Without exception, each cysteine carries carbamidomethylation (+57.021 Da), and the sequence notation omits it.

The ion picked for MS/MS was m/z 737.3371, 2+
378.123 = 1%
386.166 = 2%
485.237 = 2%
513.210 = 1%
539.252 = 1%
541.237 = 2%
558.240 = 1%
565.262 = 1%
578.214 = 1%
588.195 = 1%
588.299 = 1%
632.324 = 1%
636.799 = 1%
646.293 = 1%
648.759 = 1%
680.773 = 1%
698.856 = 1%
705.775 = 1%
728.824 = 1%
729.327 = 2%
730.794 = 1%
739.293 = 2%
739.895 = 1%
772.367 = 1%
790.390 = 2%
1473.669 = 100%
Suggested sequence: RSGVGSQFDDYSR (prob. 0.60); else none of these (prob. 0.40)
Neutral mass: 1472.660 Da
Matched peaks:
ion	m/z
parent-NH3++	728.824
parent+	1473.669
parent-NH3++ isotope	729.327

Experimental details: In terms of species, the sample is from Caulobacter vibrioides NA1000. Sample details: strain: NA1000; medium: PYE. The proteins underwent trypsin digestion. Acquired on timsTOF Pro.